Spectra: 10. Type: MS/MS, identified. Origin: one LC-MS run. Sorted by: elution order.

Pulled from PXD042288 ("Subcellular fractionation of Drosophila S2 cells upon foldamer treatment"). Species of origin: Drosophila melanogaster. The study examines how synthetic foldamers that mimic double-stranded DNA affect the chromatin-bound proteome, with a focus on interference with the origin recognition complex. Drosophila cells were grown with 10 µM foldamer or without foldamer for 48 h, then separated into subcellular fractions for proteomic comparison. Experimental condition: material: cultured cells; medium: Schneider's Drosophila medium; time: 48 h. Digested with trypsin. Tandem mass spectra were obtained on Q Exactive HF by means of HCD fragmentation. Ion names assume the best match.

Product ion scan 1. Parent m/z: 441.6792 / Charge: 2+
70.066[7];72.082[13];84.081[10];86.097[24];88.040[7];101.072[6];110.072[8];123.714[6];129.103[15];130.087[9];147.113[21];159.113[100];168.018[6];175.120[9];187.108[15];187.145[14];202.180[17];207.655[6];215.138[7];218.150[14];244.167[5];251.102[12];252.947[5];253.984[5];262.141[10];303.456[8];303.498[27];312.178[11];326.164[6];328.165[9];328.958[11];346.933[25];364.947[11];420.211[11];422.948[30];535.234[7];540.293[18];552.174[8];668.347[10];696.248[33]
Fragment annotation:
147.11	y1 +K
262.14	y2 +D
420.21	y4 +GT
535.23	y5 +D
696.25	y6 +C[+58.0055]
187.11	b2 +SV
129.10	y1-H2O
130.09	y1-NH3
159.11	a2
72.08	immonium V
84.08	immonium K-NH3
88.04	immonium D
Best candidate: SVC[+58.0055]DGTDK
Confidence in the match: 90%
Other possibilities: none
Protein match: Chaperonin containing TCP1 subunit 6 (CCT6, Q9VXQ5)

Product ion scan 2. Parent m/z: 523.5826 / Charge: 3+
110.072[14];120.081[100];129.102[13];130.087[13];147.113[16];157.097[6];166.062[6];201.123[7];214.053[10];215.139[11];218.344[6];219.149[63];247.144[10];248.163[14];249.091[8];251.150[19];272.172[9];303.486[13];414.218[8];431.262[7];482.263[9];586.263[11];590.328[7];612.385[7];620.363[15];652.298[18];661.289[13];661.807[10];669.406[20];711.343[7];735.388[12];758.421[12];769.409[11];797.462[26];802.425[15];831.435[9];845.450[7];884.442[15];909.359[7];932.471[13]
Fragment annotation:
147.11	y1 +K
620.36	y6
735.39	y7 +D
251.15	b2 +LH
414.22	b3 +Y
586.26	b5 +GD
129.10	y1-H2O
130.09	y1-NH3
215.14	y4-NH3++
110.07	immonium H
Best candidate: LHYGDM[Oxidation]TDSSSLVK
Confidence in the match: 90%
Other possibilities: none
Formula: C66H105N17O25S | Calculated monoisotopic mass: 1567.7188 Da | Protein match: GDP-mannose 4,6 dehydratase (Gmd, Q9VMW9)

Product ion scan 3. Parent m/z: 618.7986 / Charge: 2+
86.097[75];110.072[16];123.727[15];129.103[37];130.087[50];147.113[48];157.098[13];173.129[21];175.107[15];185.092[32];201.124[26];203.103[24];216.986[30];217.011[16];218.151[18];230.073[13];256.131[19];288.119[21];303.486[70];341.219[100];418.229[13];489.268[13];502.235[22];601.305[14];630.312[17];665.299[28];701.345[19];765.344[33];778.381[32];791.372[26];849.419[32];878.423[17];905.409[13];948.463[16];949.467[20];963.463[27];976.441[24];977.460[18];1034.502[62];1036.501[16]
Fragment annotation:
147.11	y1 +K
341.22	y3 +PP
502.24	y4 +C[+58.0055]
665.30	y5 +Y
778.38	y6 +I
849.42	y7 +A
963.46	y8 +N
1034.50	y9 +A
203.10	b2 +TT
129.10	y1-H2O
130.09	y1-NH3
185.09	b2-H2O
256.13	b3-H2O
175.11	a2
86.10	immonium L/I
Best candidate: TTANAIYC[+58.0055]PPK
Confidence in the match: 90%
Other possibilities: none
Protein match: 26S proteasome non-ATPase regulatory subunit 11 (Rpn6, Q7KLV9)

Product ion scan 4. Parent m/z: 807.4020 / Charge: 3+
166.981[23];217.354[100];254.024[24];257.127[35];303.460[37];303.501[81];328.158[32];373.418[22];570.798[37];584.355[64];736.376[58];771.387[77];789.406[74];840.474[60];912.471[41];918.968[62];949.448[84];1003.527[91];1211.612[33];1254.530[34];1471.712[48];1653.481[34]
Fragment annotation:
584.36	y5
840.47	y7 +QQ
1003.53	y8 +Y
570.80	y9++ +H
1211.61	y10 +A
736.38	y12++ +PY
918.97	y15++ +LHD
328.16	b3 +AQQ
949.45	b8
Best candidate: AQQQQLHDPYAHYQQPQALR
Confidence in the match: 90%
Other possibilities: none
Formula: C106H158N34O32 | Calculated monoisotopic mass: 2419.1781 Da | Protein match: LIM and SH3 domain protein Lasp (Lasp, Q8I7C3)

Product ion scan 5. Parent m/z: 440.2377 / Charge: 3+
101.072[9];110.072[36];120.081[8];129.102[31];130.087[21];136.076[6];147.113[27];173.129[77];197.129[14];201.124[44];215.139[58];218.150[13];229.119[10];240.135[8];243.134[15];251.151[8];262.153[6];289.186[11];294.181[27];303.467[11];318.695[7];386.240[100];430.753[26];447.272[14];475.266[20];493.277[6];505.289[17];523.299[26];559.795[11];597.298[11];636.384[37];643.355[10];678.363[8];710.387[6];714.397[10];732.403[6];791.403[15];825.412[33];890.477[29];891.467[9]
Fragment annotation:
147.11	y1 +K
294.18	y2 +F
791.40	y6
890.48	y7 +V
559.80	y9++ +DI
201.12	b2 +TV
129.10	y1-H2O
130.09	y1-NH3
493.28	y8-H2O++
173.13	a2
120.08	immonium F
Best candidate: TVDIVERPDFK
Confidence in the match: 99%
Other possibilities: none
Formula: C59H95N15O19 | Calculated monoisotopic mass: 1317.6929 Da

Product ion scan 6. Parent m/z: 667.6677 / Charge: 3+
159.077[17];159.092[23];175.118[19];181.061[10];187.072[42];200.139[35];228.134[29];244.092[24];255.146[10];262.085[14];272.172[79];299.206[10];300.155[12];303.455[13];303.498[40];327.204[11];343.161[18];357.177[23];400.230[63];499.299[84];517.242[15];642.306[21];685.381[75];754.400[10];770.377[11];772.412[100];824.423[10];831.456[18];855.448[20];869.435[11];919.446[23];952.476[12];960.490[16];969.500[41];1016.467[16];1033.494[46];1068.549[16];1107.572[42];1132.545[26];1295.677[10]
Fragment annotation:
175.12	y1 +R
272.17	y2 +P
400.23	y3 +Q
499.30	y4 +V
685.38	y5 +W
772.41	y6 +S
919.45	y7 +M[Oxidation]
1033.49	y8 +N
517.24	y8++
1132.55	y9 +V
187.07	b2 +GE
300.16	b3 +I
642.31	b6 +DQV
770.38	b8 +AG
869.44	b9 +V
255.15	y2-NH3
754.40	y6-H2O
855.45	y7-CH4SO
1016.47	y8-NH3
1295.68	y12-CH4SO
159.08	a2
200.14	int(QV-CO)
228.13	int(QV)
244.09	int(DQ)
262.09	int(NM[Oxidation])
327.20	int(VAGV)
343.16	int(DQV)
357.18	int(IDQ)
159.09	immonium W
Best candidate: GEIDQVAGVVNM[Oxidation]SWVQPR
Confidence in the match: 99%
Other possibilities: none
Formula: C86H137N25O28S | Calculated monoisotopic mass: 1999.9786 Da

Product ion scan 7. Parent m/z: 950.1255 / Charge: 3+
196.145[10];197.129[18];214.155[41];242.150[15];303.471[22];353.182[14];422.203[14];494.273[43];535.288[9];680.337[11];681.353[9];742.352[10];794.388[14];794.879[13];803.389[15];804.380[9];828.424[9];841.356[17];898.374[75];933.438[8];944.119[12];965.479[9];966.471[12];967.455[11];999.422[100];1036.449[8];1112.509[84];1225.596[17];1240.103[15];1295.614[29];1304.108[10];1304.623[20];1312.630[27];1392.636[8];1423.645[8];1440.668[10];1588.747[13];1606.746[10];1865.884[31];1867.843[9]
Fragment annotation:
494.27	y4
680.34	y6 +AD
841.36	y7 +C[+58.0055]
898.37	y8 +G
999.42	y9 +T
1112.51	y10 +L
1225.60	y11 +I
1312.63	y12 +S
1440.67	y13 +Q
1865.88	y17
933.44	y17++
1240.10	y22++
1304.11	y23++ +Q
242.15	b2 +QI
1295.61	y12-NH3
1423.65	y13-NH3
353.18	b3-NH3
681.35	b6-H2O
828.42	b7-H2O
965.48	b8-H2O
966.47	b8-NH3
1606.75	b14-NH3
803.39	b14-H2O++
214.16	a2
944.12	precursor-H2O+++
Best candidate: QIQSLEFHPQEAQSILTGC[+58.0055]ADGYVR
Confidence in the match: 90%
Other possibilities: none
Protein match: Periodic tryptophan protein 1 homolog (nclb, A1Z8D0)

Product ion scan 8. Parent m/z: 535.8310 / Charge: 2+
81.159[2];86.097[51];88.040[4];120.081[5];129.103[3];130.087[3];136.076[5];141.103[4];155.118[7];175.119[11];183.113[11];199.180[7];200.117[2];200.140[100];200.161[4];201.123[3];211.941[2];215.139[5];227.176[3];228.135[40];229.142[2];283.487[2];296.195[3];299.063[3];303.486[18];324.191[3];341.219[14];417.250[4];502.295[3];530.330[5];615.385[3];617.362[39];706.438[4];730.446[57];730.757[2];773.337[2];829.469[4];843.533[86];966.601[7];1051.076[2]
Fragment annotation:
175.12	y1 +R
417.25	y3 +IE
530.33	y4 +L
617.36	y5 +S
730.45	y6 +I
843.53	y7 +I
228.14	b2 +NI
341.22	b3 +I
324.19	b3-NH3
200.14	a2
183.11	int(IS-H2O)
199.18	int(II-CO)
201.12	int(IS)
227.18	int(II)
86.10	immonium L/I
Best candidate: NIIISLIER
Confidence in the match: 99%
Other possibilities: none
Formula: C48H87N13O14 | Calculated monoisotopic mass: 1069.6495 Da

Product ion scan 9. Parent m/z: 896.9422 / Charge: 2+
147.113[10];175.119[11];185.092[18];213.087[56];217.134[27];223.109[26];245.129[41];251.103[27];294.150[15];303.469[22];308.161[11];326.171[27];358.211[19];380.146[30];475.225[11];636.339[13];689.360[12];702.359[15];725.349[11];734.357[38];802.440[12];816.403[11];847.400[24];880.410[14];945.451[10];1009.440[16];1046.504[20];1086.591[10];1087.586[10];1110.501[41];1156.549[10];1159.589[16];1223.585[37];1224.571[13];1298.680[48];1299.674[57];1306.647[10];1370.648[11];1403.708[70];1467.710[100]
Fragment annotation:
147.11	y1 +K
294.15	y2 +M[Oxidation]
636.34	y5 +QTL
880.41	y7 +ED
1110.50	y9 +TE
1223.59	y10 +L
1370.65	y11 +F
1467.71	y12 +P
734.36	y12++
213.09	b2 +DP
326.17	b3 +I
945.45	y8-CH4SO
1046.50	y9-CH4SO
1159.59	y10-CH4SO
1306.65	y11-CH4SO
1403.71	y12-CH4SO
702.36	y12-CH4SO++
725.35	y12-H2O++
308.16	b3-H2O
185.09	a2
217.13	int(PF-CO)
245.13	int(PF)
358.21	int(IPF)
Best candidate: DPIPFLTEEDQTLM[Oxidation]K
Confidence in the match: 99%
Other possibilities: none
Formula: C79H125N17O28S | Calculated monoisotopic mass: 1791.8601 Da

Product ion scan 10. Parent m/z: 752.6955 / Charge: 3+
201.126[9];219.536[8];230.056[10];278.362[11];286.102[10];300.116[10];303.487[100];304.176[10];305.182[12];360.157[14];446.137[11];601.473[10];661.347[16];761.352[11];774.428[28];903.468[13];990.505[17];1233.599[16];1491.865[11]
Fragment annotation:
305.18	y3 +ASK
661.35	y6 +DQI
774.43	y7 +I
903.47	y8 +E
990.51	y9 +S
1233.60	y11 +DQ
201.13	y4-NH3++
761.35	b8-H2O
Best candidate: SGELTSGFPFDQSEIDQIASK
Confidence in the match: 90%
Other possibilities: none
Formula: C98H150N24O37 | Calculated monoisotopic mass: 2255.0594 Da | Protein match: 7-methylguanosine phosphate-specific 5'-nucleotidase (cN-IIIB, Q9W197)